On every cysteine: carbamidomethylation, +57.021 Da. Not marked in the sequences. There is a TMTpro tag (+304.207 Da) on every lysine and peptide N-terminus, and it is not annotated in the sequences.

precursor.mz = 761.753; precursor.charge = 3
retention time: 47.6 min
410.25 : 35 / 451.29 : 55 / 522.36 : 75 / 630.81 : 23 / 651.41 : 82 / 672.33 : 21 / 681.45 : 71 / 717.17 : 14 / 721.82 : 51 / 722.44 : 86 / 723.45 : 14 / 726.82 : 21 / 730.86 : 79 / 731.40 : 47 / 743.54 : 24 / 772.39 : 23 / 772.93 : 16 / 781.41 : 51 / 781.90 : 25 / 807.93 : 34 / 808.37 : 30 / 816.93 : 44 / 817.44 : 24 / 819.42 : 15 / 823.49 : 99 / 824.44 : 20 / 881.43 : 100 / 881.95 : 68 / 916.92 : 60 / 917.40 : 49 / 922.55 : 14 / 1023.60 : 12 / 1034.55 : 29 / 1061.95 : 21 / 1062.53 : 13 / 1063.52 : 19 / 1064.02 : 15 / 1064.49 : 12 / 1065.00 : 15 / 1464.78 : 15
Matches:
* RATADAGSPETVTAEAK [confident, 99%]
Mods: only the fixed ones
Formula: C84[13C]14H165N23[15N]4O34
Bonds covered: 9 of 16
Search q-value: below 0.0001
Organism: Streptomyces formicae
Measured neutral mass: 2282.237 Da
Residues whose order the peaks leave open: R1-D5, A6-S8, P9-E10
Peak assignments:
- b15^2+, 881.43
- y5, 823.49
- y4, 722.44
- y3, 651.41
- b12^2+, 730.86
- y2, 522.36
- b11^2+, 681.45
- b16^2+, 916.92
- y1, 451.29
- b13^2+, 781.41
- b14^2+, 816.93
- b5^2+, 410.25
- b14-H2O^2+, 807.93
- b8, 1034.55
- b13-H2O^2+, 772.39
- b10^2+, 630.81
- b11-H2O^2+, 672.33
- y5 M+1, 824.44
- y12, 1464.78
- b5, 819.42
- y4 M+1, 723.45
- y6, 922.55
- y7, 1023.60

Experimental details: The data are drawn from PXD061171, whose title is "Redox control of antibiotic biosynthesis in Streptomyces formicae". Sample from Streptomyces formicae. Recorded for this sample: material: whole-cell biomass; medium: SFM agar; time: 5 days growth. Enzymatic digestion was performed using trypsin. Fragmentation was carried out by CID, with Orbitrap Eclipse as the instrument. Expect fragment mass errors of up to 0.5 m/z.